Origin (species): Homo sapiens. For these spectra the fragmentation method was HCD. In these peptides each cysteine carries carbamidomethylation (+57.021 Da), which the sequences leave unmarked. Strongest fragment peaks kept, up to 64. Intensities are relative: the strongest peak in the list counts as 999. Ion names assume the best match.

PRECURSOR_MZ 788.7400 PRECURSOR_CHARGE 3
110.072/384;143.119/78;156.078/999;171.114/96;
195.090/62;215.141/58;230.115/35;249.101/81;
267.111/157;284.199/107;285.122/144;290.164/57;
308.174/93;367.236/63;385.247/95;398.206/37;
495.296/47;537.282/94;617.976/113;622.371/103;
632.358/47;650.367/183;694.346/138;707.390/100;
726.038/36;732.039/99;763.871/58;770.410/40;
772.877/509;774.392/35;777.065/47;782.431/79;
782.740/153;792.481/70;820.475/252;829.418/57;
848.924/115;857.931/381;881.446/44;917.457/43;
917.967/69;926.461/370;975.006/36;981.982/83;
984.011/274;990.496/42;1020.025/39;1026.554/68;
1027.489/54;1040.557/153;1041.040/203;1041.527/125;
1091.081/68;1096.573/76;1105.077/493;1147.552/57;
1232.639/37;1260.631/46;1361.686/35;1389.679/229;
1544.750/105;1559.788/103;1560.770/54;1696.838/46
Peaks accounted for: y1 156.08, y13++ 772.88, b20++ 1105.08, imm H 110.07, y15++ 857.93, y16++ 926.46, b18++ 984.01, b8 820.48, b6 650.37, y2-H2O 267.11, b19++ 1040.56, precursor-H2O+++ 782.74, y2 285.12, y18+++ 694.35, y15-H2O++ 848.92, b3 284.20, y13 1544.75, a6 622.37, b7 707.39, y19+++ 732.04, b2 171.11, b4 385.25, int. HGI 308.17, y17-NH3++ 981.98, a2 143.12, a8 792.48, b4-H2O 367.24, int. HG 195.09, y13-H2O++ 763.87, int. LT 215.14, y14++ 829.42, b6-H2O 632.36, b5-H2O 495.30, y15-H2O 1696.84, y16-H2O++ 917.46, y17++ 990.50, y3 398.21, b18-H2O++ 975.01, int. TQ 230.12
Peptide: GLLTQHGIPYTRPTETSNLEH
How sure: near certain
Monoisotopic mass: 2363.1870 Da; Protein: N-acetylglucosamine-1-phosphotransferase subunit gamma (GNPTG, Q9UJJ9); Location: 261-281; Taxon: Homo sapiens; Order taken from the database: G1-L2, P9-N18